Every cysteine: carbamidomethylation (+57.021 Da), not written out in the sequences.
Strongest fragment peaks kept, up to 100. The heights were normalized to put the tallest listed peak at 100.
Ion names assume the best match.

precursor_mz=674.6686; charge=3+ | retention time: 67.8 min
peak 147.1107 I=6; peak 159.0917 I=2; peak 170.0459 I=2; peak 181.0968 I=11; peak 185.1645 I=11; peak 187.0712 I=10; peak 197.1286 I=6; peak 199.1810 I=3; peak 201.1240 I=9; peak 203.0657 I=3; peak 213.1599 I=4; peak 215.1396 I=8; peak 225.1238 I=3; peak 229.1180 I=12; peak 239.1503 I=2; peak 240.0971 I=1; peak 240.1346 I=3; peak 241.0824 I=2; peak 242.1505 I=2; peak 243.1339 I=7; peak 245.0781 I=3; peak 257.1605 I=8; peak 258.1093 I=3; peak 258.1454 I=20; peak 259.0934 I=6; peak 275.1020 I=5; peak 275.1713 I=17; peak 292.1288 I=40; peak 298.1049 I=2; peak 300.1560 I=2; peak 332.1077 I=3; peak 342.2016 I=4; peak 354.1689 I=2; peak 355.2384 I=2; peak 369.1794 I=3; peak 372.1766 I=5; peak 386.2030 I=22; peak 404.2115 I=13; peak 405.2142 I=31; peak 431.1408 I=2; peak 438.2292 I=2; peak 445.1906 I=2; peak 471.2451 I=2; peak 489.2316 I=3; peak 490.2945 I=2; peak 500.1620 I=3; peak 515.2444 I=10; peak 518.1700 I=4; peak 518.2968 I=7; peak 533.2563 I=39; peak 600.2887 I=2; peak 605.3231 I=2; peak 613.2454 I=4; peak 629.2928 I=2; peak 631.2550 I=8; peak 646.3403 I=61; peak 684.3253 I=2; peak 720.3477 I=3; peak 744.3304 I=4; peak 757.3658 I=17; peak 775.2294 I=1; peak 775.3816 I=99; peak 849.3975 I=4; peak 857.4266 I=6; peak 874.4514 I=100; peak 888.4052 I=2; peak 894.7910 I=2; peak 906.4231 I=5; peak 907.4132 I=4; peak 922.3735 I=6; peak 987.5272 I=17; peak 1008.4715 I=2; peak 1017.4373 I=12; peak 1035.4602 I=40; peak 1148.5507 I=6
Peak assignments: 147.1107 is y1, 185.1645 is internal-IV-CO, 187.0712 is internal-EG, 201.1240 is internal-LS, 203.0657 is internal-SD, 213.1599 is internal-IV, 215.1396 is internal-EI-CO, 225.1238 is internal-EI-H2O, 229.1180 is internal-VE, 240.0971 is internal-EQ-H2O, 241.0824 is internal-EE-H2O, 242.1505 is internal-QL, 243.1339 is internal-EI, 245.0781 is internal-DE, 257.1605 is y2-H2O, 258.1093 is internal-EQ, 258.1454 is y2-NH3, 259.0934 is internal-EE, 275.1020 is b2-NH3, 275.1713 is y2, 292.1288 is b2, 300.1560 is internal-GEI, 332.1077 is internal-SDE, 342.2016 is internal-EIV, 372.1766 is internal-EIE, 386.2030 is y3-H2O, 404.2115 is y3, 405.2142 is b3, 431.1408 is internal-DEGE, 445.1906 is internal-LSDE, 471.2451 is internal-EIVE, 515.2444 is y4-H2O, 518.2968 is b4, 533.2563 is y4, 605.3231 is b5, 646.3403 is y5, 757.3658 is y6-H2O, 775.3816 is y6, 849.3975 is b7, 857.4266 is y7-NH3, 874.4514 is y7, 888.4052 is b8-H2O, 906.4231 is b8, 987.5272 is y8, 1035.4602 is b9, 1148.5507 is b10
Suggested sequence: YQLLSDEGEIVEIEEQK (very strong, 99%)
Mods: none
Calculated mass: 2020.9841 Da
Precursor error: -0.1 ppm
Share of listed intensity explained: 87%
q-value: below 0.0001
From protein: FAD-binding PCMH-type domain-containing protein (SMACR_09130, A0A8S8ZHL6)
Stretches of unproven order: Y1-Q2, D6-E7

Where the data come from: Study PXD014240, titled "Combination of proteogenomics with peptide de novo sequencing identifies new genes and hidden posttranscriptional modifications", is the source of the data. The sample analysed here came from Sordaria macrospora. Experimental condition: strain: R19027 (wild type); genotype: wild type; genome: PRJNA391581; material: mycelium; time: 7 days; medium: BMM liquid medium; method: trypsin digestion, pH 8. Proteolytic enzyme: trypsin.